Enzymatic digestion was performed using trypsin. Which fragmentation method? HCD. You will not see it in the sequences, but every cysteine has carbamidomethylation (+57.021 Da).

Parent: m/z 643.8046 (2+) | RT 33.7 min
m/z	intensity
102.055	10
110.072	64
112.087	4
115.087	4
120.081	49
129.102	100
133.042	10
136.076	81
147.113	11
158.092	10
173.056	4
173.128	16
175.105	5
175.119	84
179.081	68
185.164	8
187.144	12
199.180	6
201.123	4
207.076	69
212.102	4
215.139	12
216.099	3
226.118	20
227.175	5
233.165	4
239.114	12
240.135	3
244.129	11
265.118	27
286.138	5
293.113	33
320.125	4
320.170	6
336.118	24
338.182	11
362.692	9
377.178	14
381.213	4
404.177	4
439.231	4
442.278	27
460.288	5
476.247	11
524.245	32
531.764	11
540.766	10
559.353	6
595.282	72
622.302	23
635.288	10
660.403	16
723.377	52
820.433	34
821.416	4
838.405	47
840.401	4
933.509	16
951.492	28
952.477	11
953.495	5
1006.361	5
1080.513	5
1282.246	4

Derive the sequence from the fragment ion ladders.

A neutral mass of 1285.595 Da follows from the precursor at m/z 643.8046 with charge 2+.

With water plus a proton (19.018) as the starting point, the y ladder from the C-terminus reads:
y1 175.119: +156.101 = R
y3 377.178: +202.059 = tentatively A + M, or D + S, order unknown
y4 524.245: +147.067 = F
y5 595.282: +71.037 = A
y6 723.377: +128.095 = K
y7 838.405: +115.028 = D
y8 951.492: +113.087 = L/I
Subtracting the last y ion from MH+: 335.11 = unidentified residues

b ions in order from the N-terminus, measured from a proton (1.007):
b1 207.076: +206.069 = Y with the terminal +43.01
b2 336.118: +129.042 = E

Sequence with mass gaps: (carb)-YELDKAF{202.059}R. L stands for leucine or isoleucine, which have the same mass.

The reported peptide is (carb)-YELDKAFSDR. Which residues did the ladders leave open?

SD accounts for the 202.059 gap (calc. 202.059).
Its calculated mass is 1285.594 Da, and the precursor gives 1285.595.

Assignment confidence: 99%
Peak labels:
* 102.055 = immonium E
* 112.087 = immonium R-NH3
* 120.081 = immonium F
* 136.076 = immonium Y
* 158.092 = y1-NH3
* 175.119 = y1
* 179.081 = a1
* 207.076 = b1
* 244.129 = internal DK
* 336.118 = b2
* 377.178 = y3
* 476.247 = y8 2+
* 524.245 = y4
* 531.764 = y9-H2O 2+
* 540.766 = y9 2+
* 595.282 = y5
* 635.288 = prec-NH3 2+
* 723.377 = y6
* 838.405 = y7
* 951.492 = y8